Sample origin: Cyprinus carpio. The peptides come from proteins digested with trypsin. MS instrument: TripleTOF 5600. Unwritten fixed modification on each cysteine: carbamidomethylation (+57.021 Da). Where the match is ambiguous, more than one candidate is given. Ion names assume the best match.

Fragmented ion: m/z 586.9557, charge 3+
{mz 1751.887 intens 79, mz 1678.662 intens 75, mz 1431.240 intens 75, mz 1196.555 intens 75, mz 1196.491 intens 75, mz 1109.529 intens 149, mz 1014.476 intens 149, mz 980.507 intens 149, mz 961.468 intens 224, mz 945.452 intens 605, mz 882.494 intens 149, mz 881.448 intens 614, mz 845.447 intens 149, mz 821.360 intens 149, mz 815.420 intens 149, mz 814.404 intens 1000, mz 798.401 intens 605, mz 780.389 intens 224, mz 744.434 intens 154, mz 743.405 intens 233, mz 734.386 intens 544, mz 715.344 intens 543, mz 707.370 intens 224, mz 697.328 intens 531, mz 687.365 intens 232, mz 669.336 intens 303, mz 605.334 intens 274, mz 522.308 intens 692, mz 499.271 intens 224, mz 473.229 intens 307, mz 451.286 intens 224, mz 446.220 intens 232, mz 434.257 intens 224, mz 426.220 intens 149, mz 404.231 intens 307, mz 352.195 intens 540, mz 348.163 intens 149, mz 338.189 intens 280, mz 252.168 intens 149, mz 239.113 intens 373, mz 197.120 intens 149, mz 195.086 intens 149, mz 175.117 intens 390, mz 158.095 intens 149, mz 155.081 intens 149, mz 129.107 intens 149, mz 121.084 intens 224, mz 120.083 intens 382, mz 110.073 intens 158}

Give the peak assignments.
814.404 [b7] | 522.308 [y4] | 881.448 [y7-CH4SO] | 945.452 [y7] | 734.386 [y6-CH4SO] | 715.344 [b6] | 352.195 [b3] | 697.328 [b6-H2O] | 175.117 [y1] | 120.083 [imm. F] | 239.113 [b2] | 473.229 [y7++] | 669.336 [y5] | 338.189 [y2] | 499.271 [b4] | 961.468 [b8] | 110.073 [imm. H] | 158.095 [y1-NH3]

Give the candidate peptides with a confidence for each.
THLFSEVFEM[Oxidation]AIYR
Match probability: 99%

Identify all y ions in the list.
y1, y2, y4, y5 and y7.

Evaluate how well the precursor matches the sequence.
Computed m/z 586.9555, giving +0.3 ppm error.